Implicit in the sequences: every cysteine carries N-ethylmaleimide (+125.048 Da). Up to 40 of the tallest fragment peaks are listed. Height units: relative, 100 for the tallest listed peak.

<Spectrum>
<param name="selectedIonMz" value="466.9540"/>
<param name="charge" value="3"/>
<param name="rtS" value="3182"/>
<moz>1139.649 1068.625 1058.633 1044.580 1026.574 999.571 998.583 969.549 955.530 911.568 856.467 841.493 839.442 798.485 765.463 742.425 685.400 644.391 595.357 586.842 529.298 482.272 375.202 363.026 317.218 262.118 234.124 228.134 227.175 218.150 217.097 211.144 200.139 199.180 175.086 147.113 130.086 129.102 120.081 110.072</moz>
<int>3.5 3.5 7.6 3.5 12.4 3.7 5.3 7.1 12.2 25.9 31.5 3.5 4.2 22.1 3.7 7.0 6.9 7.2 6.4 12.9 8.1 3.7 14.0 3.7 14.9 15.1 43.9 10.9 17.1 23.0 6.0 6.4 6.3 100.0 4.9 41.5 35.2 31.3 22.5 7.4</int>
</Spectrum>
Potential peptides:
* LINFLLRPDVAK | 99%
Modifications: none; Formula: C66H111N17O16; Precursor mass error: +0.5 ppm; Matched intensity: 76%; Protein: Spermidine/putrescine-binding periplasmic protein (potD, P0AFK9); Observed mass: 1397.840 Da
Peak assignments: y1 (147.113), y2 (218.150), y3 (317.218), y5 (529.298), y6 (685.400), y7 (798.485), y8 (911.568), y9 (1058.633), y10++ (586.842), b2 (227.175), y1-H2O (129.102), y1-NH3 (130.086), y2-H2O (200.139), a2 (199.180), IN internal (228.134), NF-CO internal (234.124), NF internal (262.118), INF internal (375.202), LRPD internal (482.272), immonium F (120.081)

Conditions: Biological source: Escherichia coli. Sample conditions: material: periplasmic proteins; medium: M9 medium; mixed: unlabeled and 15N-labeled cells; fraction: 7. Proteins were digested with trypsin. Note that the data were acquired on Q Exactive with HCD fragmentation.